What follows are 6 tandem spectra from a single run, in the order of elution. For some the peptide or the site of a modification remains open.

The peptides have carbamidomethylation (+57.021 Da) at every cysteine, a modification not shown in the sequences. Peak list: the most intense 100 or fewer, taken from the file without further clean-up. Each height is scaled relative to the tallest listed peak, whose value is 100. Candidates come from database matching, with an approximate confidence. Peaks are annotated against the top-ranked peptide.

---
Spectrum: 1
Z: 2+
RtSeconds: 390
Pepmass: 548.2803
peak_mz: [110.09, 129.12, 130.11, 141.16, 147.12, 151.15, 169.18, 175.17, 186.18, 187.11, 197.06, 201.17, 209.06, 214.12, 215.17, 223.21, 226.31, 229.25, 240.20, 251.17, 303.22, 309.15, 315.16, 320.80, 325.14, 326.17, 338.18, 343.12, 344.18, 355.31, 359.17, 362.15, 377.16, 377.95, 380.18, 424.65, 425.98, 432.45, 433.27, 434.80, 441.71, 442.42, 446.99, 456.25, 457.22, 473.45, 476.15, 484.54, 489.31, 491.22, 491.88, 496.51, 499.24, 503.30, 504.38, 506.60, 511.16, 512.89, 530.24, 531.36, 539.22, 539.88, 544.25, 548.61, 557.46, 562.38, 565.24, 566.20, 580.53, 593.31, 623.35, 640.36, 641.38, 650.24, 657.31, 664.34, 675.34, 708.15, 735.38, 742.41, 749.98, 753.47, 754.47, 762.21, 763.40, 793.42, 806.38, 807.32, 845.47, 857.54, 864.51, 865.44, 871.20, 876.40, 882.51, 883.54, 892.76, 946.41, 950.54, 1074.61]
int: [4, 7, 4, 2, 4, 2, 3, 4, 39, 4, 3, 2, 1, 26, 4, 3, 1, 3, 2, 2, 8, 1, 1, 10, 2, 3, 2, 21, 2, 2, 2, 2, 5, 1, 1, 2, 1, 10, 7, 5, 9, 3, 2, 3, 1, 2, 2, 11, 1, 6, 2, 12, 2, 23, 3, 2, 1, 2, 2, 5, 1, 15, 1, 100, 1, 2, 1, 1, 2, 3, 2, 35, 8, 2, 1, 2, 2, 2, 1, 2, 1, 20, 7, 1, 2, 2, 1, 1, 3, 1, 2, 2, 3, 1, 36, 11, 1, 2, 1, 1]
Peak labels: 175.17: y1, 303.22: y3, 432.45: y4, 503.30: y5, 640.36: y6, 320.80: y6++, 753.47: y7, 377.16: y7++, 882.51: y8, 441.71: y8++, 491.22: y9++, 214.12: b2, 343.12: b3, 456.25: b4, 593.31: b5, 664.34: b6, 793.42: b7, 623.35: y6-NH3, 735.38: y7-H2O, 864.51: y8-H2O, 865.44: y8-NH3, 197.06: b2-NH3, 325.14: b3-H2O, 326.17: b3-NH3, 186.18: a2, 315.16: a3, 110.09: imm H, 504.38: y5 M+1, 641.38: y6 M+1, 754.47: y7 M+1, 883.54: y8 M+1
Call: NVEIHAEGAR
Estimated confidence: near certain, 99%
Theoretical neutral mass: 1094.5469 Da; Precursor mass error: -0.8 ppm; Explained intensity: 53%

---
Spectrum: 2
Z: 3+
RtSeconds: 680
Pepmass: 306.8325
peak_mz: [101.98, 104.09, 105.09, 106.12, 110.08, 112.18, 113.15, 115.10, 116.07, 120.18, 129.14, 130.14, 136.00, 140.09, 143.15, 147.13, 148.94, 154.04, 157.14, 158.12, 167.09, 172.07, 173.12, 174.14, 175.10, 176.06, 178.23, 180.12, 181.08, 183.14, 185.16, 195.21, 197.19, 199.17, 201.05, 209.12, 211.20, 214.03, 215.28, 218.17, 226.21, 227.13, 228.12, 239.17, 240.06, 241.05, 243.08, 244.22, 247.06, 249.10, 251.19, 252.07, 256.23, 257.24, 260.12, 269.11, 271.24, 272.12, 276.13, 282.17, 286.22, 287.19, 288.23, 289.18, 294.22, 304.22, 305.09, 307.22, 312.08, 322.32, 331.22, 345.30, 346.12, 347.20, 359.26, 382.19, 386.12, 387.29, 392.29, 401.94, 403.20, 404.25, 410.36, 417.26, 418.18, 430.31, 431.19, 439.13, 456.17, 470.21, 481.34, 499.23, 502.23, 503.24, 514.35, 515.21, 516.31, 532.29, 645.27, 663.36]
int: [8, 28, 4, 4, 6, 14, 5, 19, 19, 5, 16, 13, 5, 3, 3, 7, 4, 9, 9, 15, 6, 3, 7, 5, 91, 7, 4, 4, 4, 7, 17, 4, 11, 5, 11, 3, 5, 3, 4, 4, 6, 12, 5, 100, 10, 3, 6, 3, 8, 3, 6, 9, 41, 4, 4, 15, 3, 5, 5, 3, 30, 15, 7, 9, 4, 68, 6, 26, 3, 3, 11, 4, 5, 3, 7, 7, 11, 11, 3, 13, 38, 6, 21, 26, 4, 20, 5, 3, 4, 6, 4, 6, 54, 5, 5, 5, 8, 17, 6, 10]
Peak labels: 175.10: y1, 304.22: y2, 417.26: y3, 532.29: y4, 663.36: y5, 410.36: y6++, 256.23: b2, 387.29: b3, 502.23: b4, 157.14: y1-H2O, 158.12: y1-NH3, 239.17: b2-NH3, 359.26: a3, 104.09: imm M, 418.18: y3 M+1, 503.24: b4 M+1
Call: VRMDLER
Estimated confidence: near certain, 99%
Theoretical neutral mass: 917.4753 Da; Precursor mass error: +0.4 ppm; Explained intensity: 44%

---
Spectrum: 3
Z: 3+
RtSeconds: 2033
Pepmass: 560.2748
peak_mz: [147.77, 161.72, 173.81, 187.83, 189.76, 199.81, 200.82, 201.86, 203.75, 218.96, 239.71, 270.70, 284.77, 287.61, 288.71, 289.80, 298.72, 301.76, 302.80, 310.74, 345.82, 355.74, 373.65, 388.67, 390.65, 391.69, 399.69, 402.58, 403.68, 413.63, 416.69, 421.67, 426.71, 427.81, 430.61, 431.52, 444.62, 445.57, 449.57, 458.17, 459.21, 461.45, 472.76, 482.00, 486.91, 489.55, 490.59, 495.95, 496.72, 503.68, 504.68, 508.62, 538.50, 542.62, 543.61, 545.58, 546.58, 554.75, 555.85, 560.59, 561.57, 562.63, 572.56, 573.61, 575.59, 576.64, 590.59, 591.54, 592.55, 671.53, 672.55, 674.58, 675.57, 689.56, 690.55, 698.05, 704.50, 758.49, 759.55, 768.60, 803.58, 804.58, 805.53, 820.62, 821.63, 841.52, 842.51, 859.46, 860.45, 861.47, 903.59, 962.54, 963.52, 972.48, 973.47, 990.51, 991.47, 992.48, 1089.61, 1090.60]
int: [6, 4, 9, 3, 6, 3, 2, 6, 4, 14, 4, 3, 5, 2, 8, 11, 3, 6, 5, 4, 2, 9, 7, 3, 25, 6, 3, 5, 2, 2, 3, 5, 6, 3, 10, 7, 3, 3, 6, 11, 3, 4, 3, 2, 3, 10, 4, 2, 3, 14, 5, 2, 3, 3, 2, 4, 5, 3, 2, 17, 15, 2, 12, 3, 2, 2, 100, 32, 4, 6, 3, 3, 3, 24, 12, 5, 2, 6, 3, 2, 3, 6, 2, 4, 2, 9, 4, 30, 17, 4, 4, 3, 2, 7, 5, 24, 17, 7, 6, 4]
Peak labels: 390.65: y4, 503.68: y5, 590.59: y6, 689.56: y7, 820.62: y8, 489.55: b4, 859.46: b8, 430.61: b8++, 990.51: b9, 841.52: b8-H2O, 572.56: y6-H2O or b5-H2O, 391.69: y4 M+1, 490.59: b4 M+1, 504.68: y5 M+1, 591.54: y6 M+1, 690.55: y7 M+1, 821.63: y8 M+1, 842.51: b8-H2O M+1, 860.45: b8 M+1, 991.47: b9 M+1
Call: TSYHTPGDMVSITAAK
Estimated confidence: near certain, 99%
Theoretical neutral mass: 1677.8032 Da; Precursor mass error: -0.4 ppm; Explained intensity: 50%

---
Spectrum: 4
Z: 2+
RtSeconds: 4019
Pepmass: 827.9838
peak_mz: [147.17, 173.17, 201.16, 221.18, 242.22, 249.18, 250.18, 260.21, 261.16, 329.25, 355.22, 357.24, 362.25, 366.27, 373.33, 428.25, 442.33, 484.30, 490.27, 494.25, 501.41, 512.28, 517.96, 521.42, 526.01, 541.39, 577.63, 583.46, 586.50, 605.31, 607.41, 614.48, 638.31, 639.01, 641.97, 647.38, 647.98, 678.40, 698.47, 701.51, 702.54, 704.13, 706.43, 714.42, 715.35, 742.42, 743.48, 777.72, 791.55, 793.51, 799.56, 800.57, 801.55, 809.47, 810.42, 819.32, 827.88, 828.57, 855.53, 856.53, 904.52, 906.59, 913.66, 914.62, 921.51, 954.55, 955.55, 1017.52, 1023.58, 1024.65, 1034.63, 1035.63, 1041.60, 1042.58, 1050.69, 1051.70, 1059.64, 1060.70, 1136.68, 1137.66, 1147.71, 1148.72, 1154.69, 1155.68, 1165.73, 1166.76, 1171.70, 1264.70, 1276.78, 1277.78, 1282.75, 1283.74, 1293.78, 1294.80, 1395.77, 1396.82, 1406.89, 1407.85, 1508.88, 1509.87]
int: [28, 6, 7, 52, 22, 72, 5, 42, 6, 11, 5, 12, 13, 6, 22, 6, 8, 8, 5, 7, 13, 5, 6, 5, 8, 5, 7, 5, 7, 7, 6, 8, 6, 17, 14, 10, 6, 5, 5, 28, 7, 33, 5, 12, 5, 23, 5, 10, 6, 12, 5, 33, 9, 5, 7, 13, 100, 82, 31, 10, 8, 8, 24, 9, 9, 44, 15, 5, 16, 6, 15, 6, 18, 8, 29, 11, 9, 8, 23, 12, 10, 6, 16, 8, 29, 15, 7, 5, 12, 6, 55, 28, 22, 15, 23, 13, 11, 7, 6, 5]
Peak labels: 147.17: y1, 260.21: y2, 373.33: y3, 501.41: y4, 614.48: y5, 701.51: y6, 800.57: y7, 913.66: y8, 1050.69: y9, 526.01: y9++, 1165.73: y10, 583.46: y10++, 1293.78: y11, 647.38: y11++, 1406.89: y12, 704.13: y12++, 777.72: y13++, 249.18: b2, 362.25: b3, 490.27: b4, 605.31: b5, 742.42: b6, 855.53: b7, 428.25: b7++, 954.55: b8, 1041.60: b9, 521.42: b9++, 1154.69: b10, 1282.75: b11, 641.97: b11++, 1395.77: b12, 698.47: b12++, 1508.88: b13, 242.22: y2-H2O, 355.22: y3-H2O, 1147.71: y10-H2O, 1276.78: y11-NH3, 1023.58: b9-H2O, 1136.68: b10-H2O, 1264.70: b11-H2O, 221.18: a2, 714.42: a6, 819.32: precursor-H2O++, 702.54: y6 M+1, 743.48: b6 M+1, 801.55: y7 M+1, 856.53: b7 M+1, 914.62: y8 M+1, 955.55: b8 M+1, 1042.58: b9 M+1, 1051.70: y9 M+1, 1155.68: b10 M+1, 1166.76: y10 M+1, 1277.78: y11-NH3 M+1, 1283.74: b11 M+1, 1294.80: y11 M+1, 1396.82: b12 M+1, 1407.85: y12 M+1, 1509.87: b13 M+1
Call: TFIQDHLVSLQILK
Estimated confidence: near certain, 99%
Theoretical neutral mass: 1653.9454 Da; Precursor mass error: +4.6 ppm; Explained intensity: 69%

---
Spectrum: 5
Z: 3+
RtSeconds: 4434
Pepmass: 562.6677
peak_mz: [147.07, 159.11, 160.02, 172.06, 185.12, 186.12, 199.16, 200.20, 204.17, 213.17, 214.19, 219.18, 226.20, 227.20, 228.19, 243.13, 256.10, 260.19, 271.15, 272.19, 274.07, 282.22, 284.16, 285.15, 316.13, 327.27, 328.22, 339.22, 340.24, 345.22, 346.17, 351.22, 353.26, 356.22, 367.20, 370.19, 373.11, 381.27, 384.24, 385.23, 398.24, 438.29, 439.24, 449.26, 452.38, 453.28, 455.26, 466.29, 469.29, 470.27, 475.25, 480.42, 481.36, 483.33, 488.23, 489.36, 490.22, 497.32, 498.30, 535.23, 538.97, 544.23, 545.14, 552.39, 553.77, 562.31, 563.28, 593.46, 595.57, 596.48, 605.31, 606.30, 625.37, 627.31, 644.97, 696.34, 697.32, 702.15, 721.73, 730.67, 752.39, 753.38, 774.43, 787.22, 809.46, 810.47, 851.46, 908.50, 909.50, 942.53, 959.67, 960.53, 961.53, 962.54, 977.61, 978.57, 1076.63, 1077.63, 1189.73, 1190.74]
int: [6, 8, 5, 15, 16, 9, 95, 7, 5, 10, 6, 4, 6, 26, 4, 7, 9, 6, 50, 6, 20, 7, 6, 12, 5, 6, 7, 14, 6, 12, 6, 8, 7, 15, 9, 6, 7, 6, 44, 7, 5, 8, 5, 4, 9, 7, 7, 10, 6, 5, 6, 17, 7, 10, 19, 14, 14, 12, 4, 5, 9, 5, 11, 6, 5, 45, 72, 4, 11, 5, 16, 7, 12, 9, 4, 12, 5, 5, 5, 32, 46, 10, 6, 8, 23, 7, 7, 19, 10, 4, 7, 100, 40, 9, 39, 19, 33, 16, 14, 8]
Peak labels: 147.07: y1, 284.16: y2, 696.34: y6, 490.22: y8++, 702.15: b12++, 438.29: b7-H2O++, 159.11: imm W, 697.32: y6 M+1
Call: RIKPIVWPSLPDHK
Estimated confidence: toss-up, 40%

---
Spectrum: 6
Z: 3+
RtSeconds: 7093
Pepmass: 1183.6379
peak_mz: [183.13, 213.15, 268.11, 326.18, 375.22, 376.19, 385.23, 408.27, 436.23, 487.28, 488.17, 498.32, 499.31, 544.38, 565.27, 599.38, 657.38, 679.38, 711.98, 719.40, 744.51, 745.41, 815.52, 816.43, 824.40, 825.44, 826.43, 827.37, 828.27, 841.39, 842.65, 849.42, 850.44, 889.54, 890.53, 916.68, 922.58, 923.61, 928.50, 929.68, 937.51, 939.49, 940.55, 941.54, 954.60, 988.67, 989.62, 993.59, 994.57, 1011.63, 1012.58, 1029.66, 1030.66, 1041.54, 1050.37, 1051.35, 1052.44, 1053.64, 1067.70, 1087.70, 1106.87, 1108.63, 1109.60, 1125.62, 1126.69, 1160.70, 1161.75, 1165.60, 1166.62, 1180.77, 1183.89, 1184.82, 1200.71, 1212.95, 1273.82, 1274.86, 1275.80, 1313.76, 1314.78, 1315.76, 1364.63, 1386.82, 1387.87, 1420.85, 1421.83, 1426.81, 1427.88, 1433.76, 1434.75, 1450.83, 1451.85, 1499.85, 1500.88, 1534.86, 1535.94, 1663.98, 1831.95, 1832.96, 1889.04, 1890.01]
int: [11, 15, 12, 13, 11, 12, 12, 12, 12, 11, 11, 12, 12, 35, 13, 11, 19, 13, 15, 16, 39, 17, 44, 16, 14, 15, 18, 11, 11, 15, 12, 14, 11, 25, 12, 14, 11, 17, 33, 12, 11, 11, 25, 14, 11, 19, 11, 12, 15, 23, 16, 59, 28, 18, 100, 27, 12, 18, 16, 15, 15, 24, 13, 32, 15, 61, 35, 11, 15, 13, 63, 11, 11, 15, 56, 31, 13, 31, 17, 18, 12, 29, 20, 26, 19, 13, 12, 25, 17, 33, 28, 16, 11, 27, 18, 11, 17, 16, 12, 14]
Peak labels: 487.28: y5, 544.38: y6, 657.38: y7, 744.51: y8, 815.52: y9, 408.27: y9++, 928.50: y10, 1029.66: y11, 1160.70: y12, 1273.82: y13, 1420.85: y14, 1534.86: y15, 1663.98: y16, 1831.95: y18, 916.68: y18++, 1889.04: y19, 1050.37: y21++, 1106.87: y22++, 1212.95: y24++, 940.55: b8, 1011.63: b9, 1125.62: b10, 1450.83: b13, 922.58: b8-H2O, 993.59: b9-H2O, 994.57: b9-NH3, 1108.63: b10-NH3, 1433.76: b13-NH3, 745.41: y8 M+1, 816.43: y9 M+1, 929.68: y10 M+1, 941.54: b8 M+1, 1012.58: b9 M+1, 1030.66: y11 M+1, 1109.60: b10-NH3 M+1, 1126.69: b10 M+1, 1161.75: y12 M+1, 1274.86: y13 M+1, 1421.83: y14 M+1, 1434.75: b13-NH3 M+1, 1451.85: b13 M+1, 1535.94: y15 M+1, 1832.96: y18 M+1, 1890.01: y19 M+1
Call: QKIEEAQLANPDIPLGPAENFLMTLASIGGLAAR
Estimated confidence: very likely, 90%
Theoretical neutral mass: 3547.8709 Da; Precursor mass error: +5.9 ppm; Explained intensity: 56%

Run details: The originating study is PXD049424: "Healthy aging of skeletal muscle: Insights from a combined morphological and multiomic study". Derived from Homo sapiens. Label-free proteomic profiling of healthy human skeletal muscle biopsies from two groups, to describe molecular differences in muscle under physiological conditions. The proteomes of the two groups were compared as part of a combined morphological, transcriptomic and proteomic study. Conditions of this sample: material: skeletal muscle biopsy; clinical group: healthy (no neuromuscular disorder); extract: whole tissue protein lysate, tryptic digest. Protease: trypsin. Run on Orbitrap Fusion Lumos, fragmented with HCD. Fragment tolerance: 0.5 m/z.